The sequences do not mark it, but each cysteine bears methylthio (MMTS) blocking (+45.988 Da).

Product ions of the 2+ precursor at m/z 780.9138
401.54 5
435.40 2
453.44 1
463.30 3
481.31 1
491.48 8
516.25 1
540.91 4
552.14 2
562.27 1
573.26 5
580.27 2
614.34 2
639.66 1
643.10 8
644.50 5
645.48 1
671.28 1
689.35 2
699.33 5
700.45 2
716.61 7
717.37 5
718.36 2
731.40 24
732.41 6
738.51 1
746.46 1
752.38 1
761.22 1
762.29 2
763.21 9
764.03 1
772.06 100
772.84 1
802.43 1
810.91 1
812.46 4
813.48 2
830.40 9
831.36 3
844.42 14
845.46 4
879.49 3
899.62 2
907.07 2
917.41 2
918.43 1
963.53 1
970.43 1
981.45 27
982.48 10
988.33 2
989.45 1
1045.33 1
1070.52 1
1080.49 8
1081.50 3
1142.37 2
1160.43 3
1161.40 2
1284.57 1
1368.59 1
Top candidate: EFGFVHLSAGDLLR 99%
Modified residues: none
Molecular formula: C72H109N19O20
Calculated mass: 1559.8096 Da
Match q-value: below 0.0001
Species: Bemisia tabaci
Neutral mass: 1559.813 Da
Stretches of unproven order: G3-F4, G10-D11, L12-R14
Interpreted peaks:
mz,ion
463.30,b4-H2O
491.48,y9 2+
540.91,y10 2+
573.26,y5
643.10,y12 2+
644.50,y6
645.48,y6 iso1
699.33,b6-H2O
700.45,b6-H2O iso1
716.61,y13 2+
731.40,y7
732.41,y7 iso1
772.06,precursor-H2O 2+
812.46,b7-H2O
813.48,b7-H2O iso1
830.40,b7
831.36,b7 iso1
844.42,y8
845.46,y8 iso1
981.45,y9
982.48,y9 iso1
988.33,b9
989.45,b9 iso1
1080.49,y10
1081.50,y10 iso1
1142.37,b11-H2O
1160.43,b11
1161.40,b11 iso1

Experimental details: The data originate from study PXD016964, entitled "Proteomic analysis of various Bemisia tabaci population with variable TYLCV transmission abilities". The sample under study is from Bemisia tabaci. The sample: material: whole adult insects; medium: cotton seedlings. The sample was digested using trypsin. Data acquired on LTQ Orbitrap Velos. Fragment masses are of low resolution, good to about 0.5 m/z.